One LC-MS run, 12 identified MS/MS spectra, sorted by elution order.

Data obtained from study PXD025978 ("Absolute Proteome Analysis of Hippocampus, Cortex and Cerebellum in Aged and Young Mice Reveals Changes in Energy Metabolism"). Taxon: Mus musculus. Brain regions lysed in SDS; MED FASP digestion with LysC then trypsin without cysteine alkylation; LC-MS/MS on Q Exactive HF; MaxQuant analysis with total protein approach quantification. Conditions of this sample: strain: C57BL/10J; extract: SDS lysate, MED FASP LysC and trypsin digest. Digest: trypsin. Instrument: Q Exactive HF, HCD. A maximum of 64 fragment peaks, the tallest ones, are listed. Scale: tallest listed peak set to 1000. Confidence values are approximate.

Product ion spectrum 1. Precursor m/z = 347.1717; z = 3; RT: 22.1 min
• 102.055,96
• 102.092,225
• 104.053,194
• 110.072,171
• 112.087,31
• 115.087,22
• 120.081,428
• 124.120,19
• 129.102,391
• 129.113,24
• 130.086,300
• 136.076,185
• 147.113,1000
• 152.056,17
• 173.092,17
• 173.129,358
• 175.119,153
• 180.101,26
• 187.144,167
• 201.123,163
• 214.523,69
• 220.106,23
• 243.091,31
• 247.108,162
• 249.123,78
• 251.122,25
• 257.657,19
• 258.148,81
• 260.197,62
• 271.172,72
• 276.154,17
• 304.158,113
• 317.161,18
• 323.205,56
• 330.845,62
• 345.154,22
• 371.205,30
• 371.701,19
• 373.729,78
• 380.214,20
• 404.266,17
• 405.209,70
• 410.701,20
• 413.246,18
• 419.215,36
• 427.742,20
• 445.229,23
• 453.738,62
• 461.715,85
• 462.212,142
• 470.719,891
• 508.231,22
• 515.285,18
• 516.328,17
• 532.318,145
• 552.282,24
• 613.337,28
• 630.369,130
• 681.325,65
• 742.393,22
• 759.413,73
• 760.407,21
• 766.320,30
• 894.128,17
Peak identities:
- y1, 175.119
- y2, 304.158
- y3, 405.209
- y4, 552.282
- y5, 681.325
- y6^2+, 419.215
- y7^2+, 470.719
- y6-NH3^2+, 410.701
- y7-H2O^2+, 461.715
- y7-NH3^2+, 462.212
- Imm-E, 102.055
- Imm-R-NH3, 112.087
- Imm-F, 120.081
- Imm-R, 129.113
Proposed sequence: VCREFTER - 99%
Calculated monoisotopic mass: 1038.4917 Da
From protein: Ubiquitin carboxyl-terminal hydrolase isozyme L1 (Uchl1, Q9R0P9)
Residues: 200-207
Protein's organism: Mus musculus

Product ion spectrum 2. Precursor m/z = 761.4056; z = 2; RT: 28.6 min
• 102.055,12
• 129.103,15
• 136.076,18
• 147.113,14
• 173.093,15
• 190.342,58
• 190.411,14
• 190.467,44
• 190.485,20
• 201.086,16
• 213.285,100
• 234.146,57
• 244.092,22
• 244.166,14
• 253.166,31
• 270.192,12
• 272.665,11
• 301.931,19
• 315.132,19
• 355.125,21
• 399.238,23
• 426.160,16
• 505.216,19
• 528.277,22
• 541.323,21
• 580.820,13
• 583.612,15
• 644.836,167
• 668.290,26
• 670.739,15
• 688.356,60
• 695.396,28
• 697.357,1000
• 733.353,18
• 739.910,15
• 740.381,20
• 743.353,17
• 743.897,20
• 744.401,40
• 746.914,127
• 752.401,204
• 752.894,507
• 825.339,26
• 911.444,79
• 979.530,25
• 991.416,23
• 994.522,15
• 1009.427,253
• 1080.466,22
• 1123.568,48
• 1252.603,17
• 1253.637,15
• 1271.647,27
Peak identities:
- y1, 147.113
- y2, 234.146
- y8, 994.522
- y9, 1123.568
- y10, 1252.603
- b2, 270.192
- b3, 399.238
- b4, 528.277
- b10^2+, 644.836
- b11^2+, 688.356
- y1-H2O, 129.103
- b2-NH3, 253.166
- b8-NH3, 979.530
- b10-NH3, 1271.647
- precursor-H2O^2+, 752.401
- precursor-NH3^2+, 752.894
- Imm-E, 102.055
- Imm-Y, 136.076
Proposed sequence: LREERLAQYESK - 90%
Calculated monoisotopic mass: 1520.7947 Da

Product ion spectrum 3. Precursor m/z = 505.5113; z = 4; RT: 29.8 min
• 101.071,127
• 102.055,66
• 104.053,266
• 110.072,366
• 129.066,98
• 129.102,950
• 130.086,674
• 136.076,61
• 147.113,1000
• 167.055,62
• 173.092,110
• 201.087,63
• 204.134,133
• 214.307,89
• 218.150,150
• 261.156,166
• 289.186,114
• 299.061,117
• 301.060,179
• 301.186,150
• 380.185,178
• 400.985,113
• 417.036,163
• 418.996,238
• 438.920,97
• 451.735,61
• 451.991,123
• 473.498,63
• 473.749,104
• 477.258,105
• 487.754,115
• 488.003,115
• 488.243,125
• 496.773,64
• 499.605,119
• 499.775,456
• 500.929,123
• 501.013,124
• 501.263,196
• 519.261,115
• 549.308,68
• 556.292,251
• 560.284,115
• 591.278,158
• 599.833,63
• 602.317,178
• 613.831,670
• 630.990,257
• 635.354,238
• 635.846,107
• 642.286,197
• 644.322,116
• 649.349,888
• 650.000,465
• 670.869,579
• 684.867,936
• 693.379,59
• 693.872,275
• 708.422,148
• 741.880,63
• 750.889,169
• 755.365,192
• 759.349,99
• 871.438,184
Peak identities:
- y1, 147.113
- y5, 519.261
- y16^3+, 556.292
- y17^4+, 451.735
- y18^3+, 630.990
- y18^4+, 473.498
- y19^3+, 650.000
- y19^4+, 487.754
- b2, 129.066
- b15^2+, 750.889
- b15^3+, 500.929
- b18^2+, 871.438
- y1-H2O, 129.102
- y1-NH3, 130.086
- b15-H2O^2+, 741.880
- a2, 101.071
- precursor-H2O^4+, 501.013
- Imm-M, 104.053
- Imm-H, 110.072
- y18^4+ isotope, 473.749
- y19^4+ isotope, 488.003
- precursor-H2O^4+ isotope, 501.263
Proposed sequence: AGSHGPDRTRPLPGTPSGMK - 90%
Calculated monoisotopic mass: 2018.0116 Da
From protein: Cytospin-B (Specc1, Q5SXY1)
Residues: 14-33
Protein's organism: Mus musculus

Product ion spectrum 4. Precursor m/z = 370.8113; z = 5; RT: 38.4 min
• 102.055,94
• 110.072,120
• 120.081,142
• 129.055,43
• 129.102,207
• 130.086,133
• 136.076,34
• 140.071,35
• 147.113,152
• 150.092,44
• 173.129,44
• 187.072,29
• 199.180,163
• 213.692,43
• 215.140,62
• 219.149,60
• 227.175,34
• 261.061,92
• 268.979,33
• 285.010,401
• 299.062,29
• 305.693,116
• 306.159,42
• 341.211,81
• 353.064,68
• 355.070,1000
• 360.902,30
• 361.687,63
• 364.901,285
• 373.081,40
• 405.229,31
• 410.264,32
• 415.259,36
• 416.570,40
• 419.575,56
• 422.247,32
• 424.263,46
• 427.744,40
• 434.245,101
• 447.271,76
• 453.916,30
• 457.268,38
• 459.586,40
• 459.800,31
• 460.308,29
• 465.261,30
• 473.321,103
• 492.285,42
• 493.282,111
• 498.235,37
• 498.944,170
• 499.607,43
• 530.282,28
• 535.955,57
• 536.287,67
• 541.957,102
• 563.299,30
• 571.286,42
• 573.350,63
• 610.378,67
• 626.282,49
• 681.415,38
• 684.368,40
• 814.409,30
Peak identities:
- y1, 147.113
- y4, 473.321
- y5, 610.378
- y5^2+, 305.693
- y6, 681.415
- y6^2+, 341.211
- y8^2+, 434.245
- y11^3+, 422.247
- y12^3+, 465.261
- y13^3+, 498.944
- y14^3+, 541.957
- b2, 227.175
- b4, 457.268
- b8^2+, 492.285
- y1-H2O, 129.102
- y1-NH3, 130.086
- a2, 199.180
- Imm-E, 102.055
- Imm-H, 110.072
Proposed sequence: LLETERQLGEAHGRLK - 99%
Calculated monoisotopic mass: 1849.0170 Da
From protein: Early endosome antigen 1 (Eea1, Q8BL66)
Residues: 423-438
Protein's organism: Mus musculus

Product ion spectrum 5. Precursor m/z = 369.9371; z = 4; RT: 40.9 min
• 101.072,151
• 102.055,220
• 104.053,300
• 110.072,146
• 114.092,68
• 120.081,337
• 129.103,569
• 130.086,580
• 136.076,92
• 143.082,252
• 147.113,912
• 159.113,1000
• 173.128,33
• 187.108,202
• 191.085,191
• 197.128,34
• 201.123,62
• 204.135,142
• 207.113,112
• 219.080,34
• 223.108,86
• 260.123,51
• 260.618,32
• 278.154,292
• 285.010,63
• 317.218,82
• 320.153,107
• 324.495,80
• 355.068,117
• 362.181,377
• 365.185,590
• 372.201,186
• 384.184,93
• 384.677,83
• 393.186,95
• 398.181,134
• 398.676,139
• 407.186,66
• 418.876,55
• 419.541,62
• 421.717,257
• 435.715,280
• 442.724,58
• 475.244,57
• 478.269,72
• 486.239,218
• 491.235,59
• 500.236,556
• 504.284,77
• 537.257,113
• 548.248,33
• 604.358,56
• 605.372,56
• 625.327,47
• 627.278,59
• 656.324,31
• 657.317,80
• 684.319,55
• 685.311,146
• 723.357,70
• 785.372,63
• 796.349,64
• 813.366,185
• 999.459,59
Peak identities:
- y1, 147.113
- y2, 278.154
- y3, 365.185
- y4, 478.269
- b2, 187.108
- b6, 723.357
- b6^2+, 362.181
- b7^2+, 435.715
- b8, 999.459
- b8^2+, 500.236
- y1-H2O, 129.103
- y1-NH3, 130.086
- b8-H2O^2+, 491.235
- a2, 159.113
- LS-CO internal, 173.128
- SM-CO internal, 191.085
- LS internal, 201.123
- SM internal, 219.080
- QHRD internal, 537.257
- RDFE internal, 548.248
- Imm-Q, 101.072
- Imm-E, 102.055
- Imm-M, 104.053
- Imm-H, 110.072
- Imm-F, 120.081
Proposed sequence: SVQHRDFELSMK - 99%
Calculated monoisotopic mass: 1475.7191 Da
From protein: Inactive phospholipase C-like protein 1 (Plcl1, Q3USB7)
Residues: 595-606
Protein's organism: Mus musculus

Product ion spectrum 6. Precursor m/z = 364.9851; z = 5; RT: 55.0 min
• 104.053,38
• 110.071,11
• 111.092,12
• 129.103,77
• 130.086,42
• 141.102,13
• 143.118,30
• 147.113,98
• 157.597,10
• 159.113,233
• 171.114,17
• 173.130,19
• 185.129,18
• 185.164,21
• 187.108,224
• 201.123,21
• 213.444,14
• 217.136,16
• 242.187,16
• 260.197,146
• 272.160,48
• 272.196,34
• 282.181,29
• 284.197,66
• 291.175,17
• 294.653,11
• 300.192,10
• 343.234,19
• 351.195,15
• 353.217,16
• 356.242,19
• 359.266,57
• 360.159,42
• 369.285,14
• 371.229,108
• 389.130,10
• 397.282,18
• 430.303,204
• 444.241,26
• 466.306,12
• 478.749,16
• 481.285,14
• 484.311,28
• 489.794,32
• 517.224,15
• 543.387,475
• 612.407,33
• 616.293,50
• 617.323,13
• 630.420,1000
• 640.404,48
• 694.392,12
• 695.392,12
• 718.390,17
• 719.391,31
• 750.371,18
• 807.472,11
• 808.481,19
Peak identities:
- y1, 147.113
- y5^2+, 291.175
- y10^2+, 617.323
- y11^3+, 444.241
- b3, 360.159
- y1-H2O, 129.103
- y1-NH3, 130.086
- y6-NH3^2+, 351.195
- a2, 217.136
- Imm-M, 104.053
- Imm-H, 110.071
Proposed sequence: MIDMPVERMHPHLSK - 90%
Calculated monoisotopic mass: 1819.8896 Da
From protein: RNA-binding protein with serine-rich domain 1 (Rnps1, Q99M28)
Residues: 189-203
Protein's organism: Mus musculus
Probably co-isolated: LGIIYRDLK/3 at m/z 364.23, with b2 171.114, y2 260.197, b3 284.197, b4 397.282, y5 694.392, y6 807.472

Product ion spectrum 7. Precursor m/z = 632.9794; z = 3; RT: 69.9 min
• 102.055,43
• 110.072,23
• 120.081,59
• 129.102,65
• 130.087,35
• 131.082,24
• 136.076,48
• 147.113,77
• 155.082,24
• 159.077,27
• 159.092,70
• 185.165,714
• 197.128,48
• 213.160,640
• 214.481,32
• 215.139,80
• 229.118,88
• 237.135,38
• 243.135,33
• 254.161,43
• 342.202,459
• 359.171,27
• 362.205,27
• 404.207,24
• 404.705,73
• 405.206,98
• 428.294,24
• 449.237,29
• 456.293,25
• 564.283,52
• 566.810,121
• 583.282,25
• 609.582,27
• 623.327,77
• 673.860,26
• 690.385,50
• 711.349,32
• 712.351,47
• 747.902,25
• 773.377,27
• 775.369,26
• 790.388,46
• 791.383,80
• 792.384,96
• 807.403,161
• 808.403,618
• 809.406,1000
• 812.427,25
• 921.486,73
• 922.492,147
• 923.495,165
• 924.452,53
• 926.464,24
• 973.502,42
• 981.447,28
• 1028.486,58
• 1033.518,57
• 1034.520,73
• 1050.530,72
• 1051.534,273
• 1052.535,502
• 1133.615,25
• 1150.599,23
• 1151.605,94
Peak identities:
- y1, 147.113
- y6, 690.385
- y9, 973.502
- b2, 254.161
- b6, 623.327
- b7, 809.406
- b7^2+, 405.206
- b9, 981.447
- y1-H2O, 129.102
- y1-NH3, 130.087
- b2-NH3, 237.135
- b7-NH3, 792.384
- Imm-E, 102.055
- Imm-F, 120.081
- Imm-W, 159.092
Proposed sequence: RPGPSQWDGPEGPEFLK - 90%
Calculated monoisotopic mass: 1895.9166 Da
From protein: FLYWCH-type zinc finger-containing protein 1 (Flywch1, Q8CI03)
Residues: 476-492
Protein's organism: Mus musculus

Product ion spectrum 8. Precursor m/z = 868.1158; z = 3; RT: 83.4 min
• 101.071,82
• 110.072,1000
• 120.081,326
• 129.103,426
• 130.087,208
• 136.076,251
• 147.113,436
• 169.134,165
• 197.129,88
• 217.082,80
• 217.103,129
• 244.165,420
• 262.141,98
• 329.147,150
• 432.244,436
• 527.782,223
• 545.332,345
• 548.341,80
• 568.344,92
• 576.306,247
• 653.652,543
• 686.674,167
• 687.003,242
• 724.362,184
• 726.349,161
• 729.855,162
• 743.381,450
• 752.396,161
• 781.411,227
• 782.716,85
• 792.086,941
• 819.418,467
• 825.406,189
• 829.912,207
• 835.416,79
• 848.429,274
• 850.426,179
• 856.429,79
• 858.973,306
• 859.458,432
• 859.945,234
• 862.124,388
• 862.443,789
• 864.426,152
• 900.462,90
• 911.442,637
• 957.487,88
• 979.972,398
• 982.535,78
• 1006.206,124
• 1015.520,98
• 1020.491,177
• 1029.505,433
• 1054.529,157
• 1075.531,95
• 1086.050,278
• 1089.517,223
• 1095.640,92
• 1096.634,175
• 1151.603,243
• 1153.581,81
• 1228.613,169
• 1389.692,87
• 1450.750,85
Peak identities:
- y1, 147.113
- y2, 262.141
- y4, 432.244
- y5, 545.332
- y16^2+, 859.945
- y21^3+, 792.086
- b13^2+, 729.855
- b15^2+, 829.912
- b16^2+, 911.442
- b17^2+, 979.972
- b18^2+, 1029.505
- b19^2+, 1086.050
- b22^2+, 1228.613
- y1-H2O, 129.103
- y1-NH3, 130.087
- b18-H2O^2+, 1020.491
- a3, 329.147
- precursor-NH3^3+, 862.443
- ES internal, 217.082
- Imm-Q, 101.071
- Imm-H, 110.072
- Imm-Y, 136.076
Proposed sequence: [Acetyl]-ADQRQRSLSTSGESLYHVLGLDK - 90%
Calculated monoisotopic mass: 2601.3147 Da
From protein: DnaJ homolog subfamily C member 5 (Dnajc5, P60904)
Residues: 2-24
Protein's organism: Mus musculus

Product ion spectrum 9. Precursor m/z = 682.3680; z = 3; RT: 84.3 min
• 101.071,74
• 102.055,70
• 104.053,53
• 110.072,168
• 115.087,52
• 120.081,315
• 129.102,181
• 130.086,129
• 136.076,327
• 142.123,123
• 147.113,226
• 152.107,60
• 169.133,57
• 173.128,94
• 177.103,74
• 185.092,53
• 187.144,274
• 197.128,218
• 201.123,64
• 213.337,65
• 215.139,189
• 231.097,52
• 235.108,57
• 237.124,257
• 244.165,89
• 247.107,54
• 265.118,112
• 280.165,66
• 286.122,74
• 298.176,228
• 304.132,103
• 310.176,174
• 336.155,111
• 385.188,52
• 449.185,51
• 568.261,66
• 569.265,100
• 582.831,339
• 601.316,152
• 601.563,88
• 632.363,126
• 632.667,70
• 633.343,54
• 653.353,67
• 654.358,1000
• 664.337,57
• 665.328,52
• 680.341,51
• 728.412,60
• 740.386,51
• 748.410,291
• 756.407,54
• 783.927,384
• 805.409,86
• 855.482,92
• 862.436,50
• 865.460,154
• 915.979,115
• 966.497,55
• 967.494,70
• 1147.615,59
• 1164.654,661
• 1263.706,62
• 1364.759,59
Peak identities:
- y1, 147.113
- y2, 310.176
- y9, 1164.654
- y9^2+, 582.831
- y10, 1263.706
- y10^2+, 632.363
- y11, 1364.759
- y12^2+, 748.410
- y13^2+, 783.927
- y14^2+, 865.460
- y15^2+, 915.979
- y16^2+, 966.497
- b2, 215.139
- y1-H2O, 129.102
- y1-NH3, 130.086
- y9-NH3, 1147.615
- b2-H2O, 197.128
- b3-H2O, 298.176
- a2, 187.144
- TV-CO internal, 173.128
- TV internal, 201.123
- YA internal, 235.108
- TY-CO internal, 237.124
- TY-H2O internal, 247.107
- TY internal, 265.118
- AMT-H2O internal, 286.122
- AMT internal, 304.132
- TYA internal, 336.155
- Imm-Q, 101.071
- Imm-M, 104.053
- Imm-F, 120.081
- Imm-Y, 136.076
Proposed sequence: LTTYAMTVPFVRQQVYK - 99%
Calculated monoisotopic mass: 2044.0816 Da
From protein: Trifunctional enzyme subunit alpha, mitochondrial (Hadha, Q8BMS1)
Residues: 268-284
Protein's organism: Mus musculus

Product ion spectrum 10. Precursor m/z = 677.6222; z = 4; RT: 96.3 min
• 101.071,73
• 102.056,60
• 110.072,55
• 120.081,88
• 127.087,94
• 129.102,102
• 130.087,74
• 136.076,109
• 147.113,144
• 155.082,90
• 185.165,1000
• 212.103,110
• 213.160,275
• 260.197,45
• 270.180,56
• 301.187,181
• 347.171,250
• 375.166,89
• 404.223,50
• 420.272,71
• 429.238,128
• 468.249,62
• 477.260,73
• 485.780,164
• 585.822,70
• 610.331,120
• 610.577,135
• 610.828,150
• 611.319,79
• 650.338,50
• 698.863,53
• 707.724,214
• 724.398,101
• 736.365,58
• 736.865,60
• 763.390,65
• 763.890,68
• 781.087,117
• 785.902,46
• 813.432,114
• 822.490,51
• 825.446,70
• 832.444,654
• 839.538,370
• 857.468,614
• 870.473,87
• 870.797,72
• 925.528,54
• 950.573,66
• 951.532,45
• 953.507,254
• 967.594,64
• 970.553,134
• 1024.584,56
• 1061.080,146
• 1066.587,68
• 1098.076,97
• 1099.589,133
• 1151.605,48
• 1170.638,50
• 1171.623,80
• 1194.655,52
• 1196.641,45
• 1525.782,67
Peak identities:
- y1, 147.113
- y3, 301.187
- y8, 857.468
- y8^2+, 429.238
- y9, 970.553
- y9^2+, 485.780
- y10, 1099.589
- y11, 1170.638
- y11^2+, 585.822
- y12^2+, 650.338
- y14^2+, 736.365
- y15^2+, 785.902
- y20^2+, 1061.080
- y20^3+, 707.724
- y22^3+, 781.087
- y23^3+, 813.432
- y23^4+, 610.331
- y24^3+, 832.444
- b2, 213.160
- b3, 270.180
- b10, 1024.584
- y1-H2O, 129.102
- y1-NH3, 130.087
- y9-NH3^2+, 477.260
- a2, 185.165
- GP-CO internal, 127.087
- GP internal, 155.082
- GPG internal, 212.103
- GPGY internal, 375.166
- Imm-E, 102.056
- Imm-Y, 136.076
- y23^4+ isotope, 610.577
- y23^4+ 2nd isotope, 610.828
- y14^2+ isotope, 736.865
Proposed sequence: VIGPGYPIRALVGDEAELPCRISPGK - 99%
Calculated monoisotopic mass: 2706.4527 Da
From protein: Myelin-oligodendrocyte glycoprotein (Mog, Q61885)
Residues: 33-58
Protein's organism: Mus musculus
Probably co-isolated: LRPEDITQIQPQQLLLK/3 at m/z 678.40, with y2 260.197, b5 611.319, b6 724.398, b7 825.446, y7 839.538, b8 953.507, y8 967.594, b9 1066.587, b10 1194.655

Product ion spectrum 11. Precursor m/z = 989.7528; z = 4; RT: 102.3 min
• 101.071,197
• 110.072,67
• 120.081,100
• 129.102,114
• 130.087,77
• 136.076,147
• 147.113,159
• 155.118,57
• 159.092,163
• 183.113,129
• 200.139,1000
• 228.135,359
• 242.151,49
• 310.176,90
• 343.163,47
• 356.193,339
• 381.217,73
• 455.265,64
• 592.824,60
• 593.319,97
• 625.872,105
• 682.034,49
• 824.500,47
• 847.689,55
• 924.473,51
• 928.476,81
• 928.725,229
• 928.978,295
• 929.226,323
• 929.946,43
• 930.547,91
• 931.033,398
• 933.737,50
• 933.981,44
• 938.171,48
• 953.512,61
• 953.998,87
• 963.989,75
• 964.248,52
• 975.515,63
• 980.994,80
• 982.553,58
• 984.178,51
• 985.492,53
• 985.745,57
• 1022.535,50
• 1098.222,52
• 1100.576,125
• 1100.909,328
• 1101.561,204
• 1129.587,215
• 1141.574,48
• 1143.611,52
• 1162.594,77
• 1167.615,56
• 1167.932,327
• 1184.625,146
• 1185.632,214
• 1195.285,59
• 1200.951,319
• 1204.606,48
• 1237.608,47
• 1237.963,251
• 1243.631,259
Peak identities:
- y1, 147.113
- y2, 310.176
- y3, 381.217
- y11^2+, 625.872
- y16^2+, 953.512
- y25^3+, 975.515
- y28^3+, 1100.576
- y29^3+, 1129.587
- y30^3+, 1167.932
- y31^3+, 1200.951
- y32^3+, 1243.631
- b2, 228.135
- b3, 356.193
- b4, 455.265
- y1-H2O, 129.102
- y1-NH3, 130.087
- a2, 200.139
- precursor-NH3^4+, 985.492
- IQ internal, 242.151
- QVD internal, 343.163
- Imm-Q, 101.071
- Imm-H, 110.072
- Imm-F, 120.081
- Imm-Y, 136.076
- precursor-NH3^4+ isotope, 985.745
- y28^3+ isotope, 1100.909
Proposed sequence: NIQVDSPYDISRAPDELHYTYLDTFGRPVIVAYK - 90%
Calculated monoisotopic mass: 3954.9792 Da
From protein: Dolichyl-diphosphooligosaccharide--protein glycosyltransferase subunit 1 (Rpn1, Q91YQ5)
Residues: 381-414
Protein's organism: Mus musculus

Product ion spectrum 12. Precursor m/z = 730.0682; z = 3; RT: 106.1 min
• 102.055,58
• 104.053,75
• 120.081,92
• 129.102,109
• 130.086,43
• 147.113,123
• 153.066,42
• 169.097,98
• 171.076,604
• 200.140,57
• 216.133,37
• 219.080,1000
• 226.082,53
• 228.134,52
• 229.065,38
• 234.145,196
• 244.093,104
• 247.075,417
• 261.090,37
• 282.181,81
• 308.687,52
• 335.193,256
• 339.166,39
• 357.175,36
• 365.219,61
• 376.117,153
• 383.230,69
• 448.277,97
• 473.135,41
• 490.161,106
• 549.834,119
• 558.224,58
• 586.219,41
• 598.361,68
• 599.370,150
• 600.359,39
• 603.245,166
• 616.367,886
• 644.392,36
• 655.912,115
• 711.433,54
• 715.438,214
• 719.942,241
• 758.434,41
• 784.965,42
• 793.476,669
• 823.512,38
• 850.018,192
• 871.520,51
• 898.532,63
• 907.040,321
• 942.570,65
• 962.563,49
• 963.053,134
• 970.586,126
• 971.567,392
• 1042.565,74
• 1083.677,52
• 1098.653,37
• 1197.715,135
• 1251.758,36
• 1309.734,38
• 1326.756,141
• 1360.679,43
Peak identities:
- y1, 147.113
- y2, 234.145
- y3, 335.193
- y4, 448.277
- y6, 616.367
- y6^2+, 308.687
- y7, 715.438
- y9, 942.570
- y10^2+, 549.834
- y11^2+, 599.370
- y12^2+, 655.912
- y13^2+, 719.942
- y14^2+, 793.476
- y15^2+, 850.018
- y16^2+, 907.040
- y17^2+, 971.567
- b2, 247.075
- b3, 376.117
- b4, 490.161
- b5, 603.245
- b11, 1360.679
- y1-H2O, 129.102
- y1-NH3, 130.086
- y2-H2O, 216.133
- y6-H2O, 598.361
- y13-NH3^2+, 711.433
- y14-NH3^2+, 784.965
- y16-NH3^2+, 898.532
- y17-H2O^2+, 962.563
- y17-NH3^2+, 963.053
- b2-H2O, 229.065
- b4-NH3, 473.135
- b5-NH3, 586.219
- a2, 219.080
- PA internal, 169.097
- NL-CO internal, 200.140
- EN-H2O internal, 226.082
- NL internal, 228.134
- EN internal, 244.093
- ME internal, 261.090
- PAL internal, 282.181
- ENL-H2O internal, 339.166
- ENL internal, 357.175
- PALT internal, 383.230
- Imm-E, 102.055
- Imm-M, 104.053
- Imm-F, 120.081
Proposed sequence: DMENLFQLVRNIVPALTSK - 99%
Calculated monoisotopic mass: 2187.1722 Da
From protein: ATP-dependent (S)-NAD(P)H-hydrate dehydratase (Naxd, Q9CZ42)
Residues: 45-63
Protein's organism: Mus musculus